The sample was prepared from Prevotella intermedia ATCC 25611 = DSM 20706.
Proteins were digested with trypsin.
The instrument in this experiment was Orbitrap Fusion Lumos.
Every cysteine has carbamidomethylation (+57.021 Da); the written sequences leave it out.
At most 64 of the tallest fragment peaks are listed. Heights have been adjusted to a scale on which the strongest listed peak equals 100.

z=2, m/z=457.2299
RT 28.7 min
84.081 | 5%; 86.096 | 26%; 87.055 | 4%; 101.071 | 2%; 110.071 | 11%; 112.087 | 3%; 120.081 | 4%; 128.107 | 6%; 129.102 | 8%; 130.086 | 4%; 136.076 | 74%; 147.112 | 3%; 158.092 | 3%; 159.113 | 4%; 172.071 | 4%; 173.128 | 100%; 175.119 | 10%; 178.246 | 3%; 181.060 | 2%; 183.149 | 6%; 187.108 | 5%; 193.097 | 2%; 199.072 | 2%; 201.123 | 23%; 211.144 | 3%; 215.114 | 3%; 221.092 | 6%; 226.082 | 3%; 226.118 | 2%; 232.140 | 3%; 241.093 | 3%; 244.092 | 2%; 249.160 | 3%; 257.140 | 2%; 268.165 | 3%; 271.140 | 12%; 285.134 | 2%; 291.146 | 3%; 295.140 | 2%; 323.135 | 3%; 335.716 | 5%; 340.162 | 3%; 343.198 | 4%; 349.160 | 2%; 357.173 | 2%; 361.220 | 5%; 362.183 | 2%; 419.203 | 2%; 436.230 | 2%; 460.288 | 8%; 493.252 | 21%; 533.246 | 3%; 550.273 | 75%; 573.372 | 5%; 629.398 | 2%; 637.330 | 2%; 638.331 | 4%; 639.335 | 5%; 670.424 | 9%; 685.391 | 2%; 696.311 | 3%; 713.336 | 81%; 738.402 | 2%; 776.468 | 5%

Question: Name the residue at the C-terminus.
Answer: Arginine, i.e. R.

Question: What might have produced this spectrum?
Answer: SLYGGGFGR
Assignment confidence: confident
Lower-ranked matches: nothing close

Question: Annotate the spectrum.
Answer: 173.128: a2, 713.336: y7, 550.273: y6, 136.076: Y immonium, 86.096: L/I immonium, 201.123: b2, 493.252: y5, 175.119: y1, 221.092: int YG, 120.081: F immonium, 172.071: int GGG, 112.087: R-NH3 immonium, 696.311: y7-NH3, 158.092: y1-NH3, 533.246: y6-NH3, 232.140: y2, 215.114: y2-NH3, 436.230: y4, 193.097: int YG-CO, 419.203: y4-NH3, 357.173: y7^2, 362.183: y3-NH3

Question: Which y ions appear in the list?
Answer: y1, y2, y4, y5, y6 and y7.

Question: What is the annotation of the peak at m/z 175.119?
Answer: m/z 175.119 = y1; the last residue (R), charge 1+.

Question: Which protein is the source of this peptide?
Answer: Uncharacterized protein (CTM46_05845, A0A2D3LK99), residues 215 to 223 (not unique: other genes encoding it, 13).

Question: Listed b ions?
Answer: b2.